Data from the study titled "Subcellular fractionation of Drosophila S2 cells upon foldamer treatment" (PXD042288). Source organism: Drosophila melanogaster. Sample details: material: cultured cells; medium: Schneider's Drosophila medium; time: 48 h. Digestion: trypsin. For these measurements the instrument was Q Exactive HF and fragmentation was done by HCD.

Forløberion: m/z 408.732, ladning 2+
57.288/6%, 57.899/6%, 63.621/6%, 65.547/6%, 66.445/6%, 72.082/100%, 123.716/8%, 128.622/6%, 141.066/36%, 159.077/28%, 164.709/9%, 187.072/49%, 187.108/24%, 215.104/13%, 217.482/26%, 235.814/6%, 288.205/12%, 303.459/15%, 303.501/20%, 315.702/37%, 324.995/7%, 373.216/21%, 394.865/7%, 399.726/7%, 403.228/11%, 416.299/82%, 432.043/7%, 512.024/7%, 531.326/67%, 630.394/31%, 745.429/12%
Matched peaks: 72.08 imm V, 159.08 a2, 187.07 b2, 187.11 internal DV-28, 215.10 internal DV, 315.70 y5^2, 373.22 y6^2, 399.73 prec-18^2, 531.33 y4, 630.39 y5, 745.43 y6
Leading candidate: ADVEVRK
ID confidence: 0.80
Observed mass: 815.449 Da